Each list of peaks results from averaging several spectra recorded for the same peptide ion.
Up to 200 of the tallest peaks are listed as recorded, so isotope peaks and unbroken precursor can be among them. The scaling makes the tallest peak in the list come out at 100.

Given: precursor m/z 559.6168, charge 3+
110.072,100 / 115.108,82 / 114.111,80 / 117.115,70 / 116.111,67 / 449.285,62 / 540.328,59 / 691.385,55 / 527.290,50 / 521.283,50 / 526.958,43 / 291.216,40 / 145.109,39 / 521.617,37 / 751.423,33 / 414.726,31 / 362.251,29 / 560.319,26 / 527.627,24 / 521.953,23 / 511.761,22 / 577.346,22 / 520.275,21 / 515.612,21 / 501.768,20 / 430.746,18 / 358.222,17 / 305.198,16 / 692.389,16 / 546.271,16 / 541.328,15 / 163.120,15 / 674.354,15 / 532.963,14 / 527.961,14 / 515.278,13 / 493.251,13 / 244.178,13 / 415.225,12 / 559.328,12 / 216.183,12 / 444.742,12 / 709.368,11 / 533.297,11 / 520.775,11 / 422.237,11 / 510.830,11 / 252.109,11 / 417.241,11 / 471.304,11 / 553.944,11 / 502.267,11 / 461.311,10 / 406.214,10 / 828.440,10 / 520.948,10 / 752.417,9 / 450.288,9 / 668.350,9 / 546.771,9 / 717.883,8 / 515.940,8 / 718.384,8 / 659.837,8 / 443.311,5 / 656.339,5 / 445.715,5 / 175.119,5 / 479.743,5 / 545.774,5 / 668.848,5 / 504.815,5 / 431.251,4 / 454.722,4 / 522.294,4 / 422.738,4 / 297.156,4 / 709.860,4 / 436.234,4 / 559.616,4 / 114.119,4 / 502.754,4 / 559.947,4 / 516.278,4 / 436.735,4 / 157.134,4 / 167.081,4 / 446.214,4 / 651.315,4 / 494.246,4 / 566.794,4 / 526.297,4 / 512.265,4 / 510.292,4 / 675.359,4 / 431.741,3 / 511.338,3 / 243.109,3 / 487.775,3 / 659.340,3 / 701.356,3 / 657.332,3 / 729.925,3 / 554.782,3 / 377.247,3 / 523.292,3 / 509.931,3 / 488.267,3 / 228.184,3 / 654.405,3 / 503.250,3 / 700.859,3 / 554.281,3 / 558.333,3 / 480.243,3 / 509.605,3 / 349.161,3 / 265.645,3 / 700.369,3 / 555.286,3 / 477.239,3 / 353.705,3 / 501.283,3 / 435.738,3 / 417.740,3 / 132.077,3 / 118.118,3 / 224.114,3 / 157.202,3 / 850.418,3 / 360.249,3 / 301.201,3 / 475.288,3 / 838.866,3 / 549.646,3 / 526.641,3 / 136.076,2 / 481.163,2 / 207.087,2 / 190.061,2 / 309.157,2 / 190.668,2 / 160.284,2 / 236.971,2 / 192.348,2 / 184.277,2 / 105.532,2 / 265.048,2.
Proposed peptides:
1) (+144.10)-VNLS(+79.97)PNHNQSAK(+144.10), probability 0.99
Formula: C62[13C]6H114N21[15N]2O24P; Monoisotopic mass: 1675.8287 Da; Intensity explained: 67%; Protein: Insulin receptor substrate 1 (Irs1, P35569); Residues: 1071-1082; Residues whose order the peaks leave open: P5-N6
Annotation:
m/z 110.072: imm. H
m/z 114.111: tag reporter
m/z 114.119: tag reporter
m/z 115.108: tag reporter
m/z 116.111: tag reporter
m/z 117.115: tag reporter
m/z 118.118: tag reporter isotope
m/z 145.109: cleaved tag
m/z 216.183: a1
m/z 224.114: internal-NH-28
m/z 243.109: internal-NQ
m/z 244.178: b1
m/z 252.109: internal-NH
m/z 291.216: y1
m/z 349.161: internal-PNH
m/z 358.222: b2
m/z 362.251: y2
m/z 406.214: y6-17(2+)
m/z 414.726: y6(2+)
m/z 415.225: y6(2+) isotope
m/z 443.311: a3
m/z 444.742: b7-98(2+)
m/z 449.285: y3
m/z 450.288: y3 isotope
m/z 471.304: b3
m/z 501.768: b8-98(2+)
m/z 502.267: b8-98(2+) isotope
m/z 511.761: y8-17(2+)
m/z 512.265: y8-17(2+) isotope
m/z 520.275: y8(2+)
m/z 520.775: y8(2+) isotope
m/z 526.958: precursor-98(3+)
m/z 527.290: precursor-98(3+) isotope
m/z 527.627: precursor-98(3+) 2nd isotope
m/z 527.961: precursor-98(3+) 3rd isotope
m/z 540.328: b4-98
m/z 541.328: b4-98 isotope
m/z 553.944: precursor-17(3+)
m/z 554.281: precursor-17(3+) isotope
m/z 554.782: y9-98(2+)
m/z 555.286: y9-98(2+) isotope
m/z 559.328: y4-18
m/z 559.616: precursor(3+)
m/z 559.947: precursor(3+) isotope
m/z 577.346: y4
m/z 651.315: y10-18(2+)
m/z 668.350: y11-98(2+)
m/z 668.848: y11-98(2+) isotope
m/z 674.354: y5-17
m/z 675.359: y5-17 isotope
m/z 691.385: y5
m/z 692.389: y5 isotope
m/z 751.423: b6-98
m/z 752.417: b6-98 isotope
m/z 828.440: y6

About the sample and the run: The sample comes from Mus musculus. How were the ions fragmented? By HCD.